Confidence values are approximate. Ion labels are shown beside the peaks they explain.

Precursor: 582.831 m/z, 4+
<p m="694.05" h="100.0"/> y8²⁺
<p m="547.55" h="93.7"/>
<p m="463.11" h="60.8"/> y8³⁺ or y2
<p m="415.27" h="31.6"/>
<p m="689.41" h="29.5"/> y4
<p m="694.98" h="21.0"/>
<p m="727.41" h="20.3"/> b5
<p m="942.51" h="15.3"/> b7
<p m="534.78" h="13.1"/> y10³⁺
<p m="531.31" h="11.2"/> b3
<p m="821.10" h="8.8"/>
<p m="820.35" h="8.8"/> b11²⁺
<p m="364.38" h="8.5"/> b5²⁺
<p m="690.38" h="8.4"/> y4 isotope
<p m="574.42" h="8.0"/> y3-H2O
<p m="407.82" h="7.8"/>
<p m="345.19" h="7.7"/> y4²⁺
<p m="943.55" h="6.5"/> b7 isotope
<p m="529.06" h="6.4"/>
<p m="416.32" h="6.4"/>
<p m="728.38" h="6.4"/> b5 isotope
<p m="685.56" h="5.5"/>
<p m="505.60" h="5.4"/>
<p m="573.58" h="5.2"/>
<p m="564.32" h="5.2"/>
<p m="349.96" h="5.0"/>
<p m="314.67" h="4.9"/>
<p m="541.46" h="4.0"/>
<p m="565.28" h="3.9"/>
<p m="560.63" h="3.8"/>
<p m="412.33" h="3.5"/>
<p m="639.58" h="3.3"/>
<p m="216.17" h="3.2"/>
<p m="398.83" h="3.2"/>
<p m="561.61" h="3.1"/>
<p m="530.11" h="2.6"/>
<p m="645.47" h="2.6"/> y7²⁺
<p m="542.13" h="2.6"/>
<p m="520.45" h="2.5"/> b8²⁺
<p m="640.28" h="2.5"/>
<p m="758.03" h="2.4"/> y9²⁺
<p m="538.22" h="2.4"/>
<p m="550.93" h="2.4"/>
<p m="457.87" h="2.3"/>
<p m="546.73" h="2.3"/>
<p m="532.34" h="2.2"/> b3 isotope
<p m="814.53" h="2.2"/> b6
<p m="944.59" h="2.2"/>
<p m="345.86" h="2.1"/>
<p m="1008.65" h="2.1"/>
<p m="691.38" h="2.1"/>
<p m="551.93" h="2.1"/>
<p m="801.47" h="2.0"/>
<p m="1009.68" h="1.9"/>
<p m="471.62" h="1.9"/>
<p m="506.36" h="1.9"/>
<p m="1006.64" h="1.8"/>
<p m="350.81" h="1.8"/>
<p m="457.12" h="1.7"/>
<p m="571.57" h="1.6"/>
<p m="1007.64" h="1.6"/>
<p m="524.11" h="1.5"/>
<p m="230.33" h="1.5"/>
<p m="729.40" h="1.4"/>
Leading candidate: (+229.16)-ETAPVSQPENK(+229.16)PESK(+229.16)
Confidence: 0.99
Modified residues: a TMT 6/10/11-plex tag on the N-terminus, a TMT 6/10/11-plex tag on K11 and a TMT 6/10/11-plex tag on K15
Calculated monoisotopic mass: 2327.2941 Da
Intensity explained: 53%
From protein: BAG family molecular chaperone regulator 3 (BAG3, O95817)
Location: 310-324
Protein's organism: Homo sapiens
Measured neutral mass: 2327.295 Da
Residues whose order the peaks leave open: E1-A3, P4-V5, E9-K11, P12-K15

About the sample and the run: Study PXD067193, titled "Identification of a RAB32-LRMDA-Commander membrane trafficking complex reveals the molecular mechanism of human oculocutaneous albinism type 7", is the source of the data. The biological material was derived from Homo sapiens. Sample conditions: material: GFP-trap pulldown from cultured cells; treatment: GFP-trap pull-down; method: TMT 10plex, high-pH fractionated, SPS-MS3, Proteome Discoverer result file. The digestion used trypsin. Fragmentation was done with CID. The fragment scans are low resolution (about ±0.5 m/z).